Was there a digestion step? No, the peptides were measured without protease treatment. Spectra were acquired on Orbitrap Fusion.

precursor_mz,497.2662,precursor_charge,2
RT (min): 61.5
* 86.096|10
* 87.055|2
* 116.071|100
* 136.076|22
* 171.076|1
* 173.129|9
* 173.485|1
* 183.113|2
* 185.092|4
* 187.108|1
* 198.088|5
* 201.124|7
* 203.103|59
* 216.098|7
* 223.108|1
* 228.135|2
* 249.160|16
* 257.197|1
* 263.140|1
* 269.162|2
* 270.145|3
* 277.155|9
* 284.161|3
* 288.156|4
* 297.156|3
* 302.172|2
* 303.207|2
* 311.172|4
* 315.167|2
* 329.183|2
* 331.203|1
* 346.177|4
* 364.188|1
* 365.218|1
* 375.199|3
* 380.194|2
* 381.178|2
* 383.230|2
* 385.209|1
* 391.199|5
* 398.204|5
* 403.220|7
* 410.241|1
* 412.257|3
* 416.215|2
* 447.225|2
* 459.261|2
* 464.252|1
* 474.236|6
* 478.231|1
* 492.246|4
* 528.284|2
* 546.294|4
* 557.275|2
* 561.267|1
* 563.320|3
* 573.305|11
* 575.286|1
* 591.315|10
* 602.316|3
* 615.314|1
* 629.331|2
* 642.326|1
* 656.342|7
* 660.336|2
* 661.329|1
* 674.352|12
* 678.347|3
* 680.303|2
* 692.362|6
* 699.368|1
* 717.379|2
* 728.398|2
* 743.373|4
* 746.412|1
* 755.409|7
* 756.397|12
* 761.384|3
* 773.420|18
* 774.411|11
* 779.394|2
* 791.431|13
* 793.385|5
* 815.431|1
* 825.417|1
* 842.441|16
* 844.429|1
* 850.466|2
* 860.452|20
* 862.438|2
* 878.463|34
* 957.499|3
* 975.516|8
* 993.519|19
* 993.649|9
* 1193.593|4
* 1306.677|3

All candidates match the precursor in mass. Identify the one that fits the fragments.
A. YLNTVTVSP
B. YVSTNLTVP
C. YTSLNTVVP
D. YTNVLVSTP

A fits best. Matched b and y ion counts: 12 for A, 5 for B, 3 for C and 5 for D.

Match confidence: 0.99
Annotated peaks: immonium L/I = 86.10 | immonium N = 87.06 | y1 = 116.07 | immonium Y = 136.08 | internal TV-28 = 173.13 | internal TV-18 = 183.11 | y2-18 = 185.09 | internal VS = 187.11 | internal NT-18 = 198.09 | internal TV = 201.12 | y2 = 203.10 | internal NT = 216.10 | internal LN = 228.14 | a2 = 249.16 | internal TVS-18 = 270.15 | b2 = 277.16 | y3-18 = 284.16 | internal TVS = 288.16 | internal NTV-18 = 297.16 | y3 = 302.17 | internal LNT-18 = 311.17 | internal NTV = 315.17 | internal LNT = 329.18 | y4-18 = 385.21 | b3 = 391.20 | y4 = 403.22 | internal NTVT = 416.22 | a4 = 464.25 | b4-18 = 474.24 | b4 = 492.25 | a5 = 563.32 | b5-18 = 573.31 | b5 = 591.32 | b6-18 = 674.35 | b6 = 692.36 | y7-18 = 699.37 | y7 = 717.38 | b7-18 = 773.42 | b7-17 = 774.41 | b7 = 791.43 | a8 = 850.47 | b8-18 = 860.45 | b8 = 878.46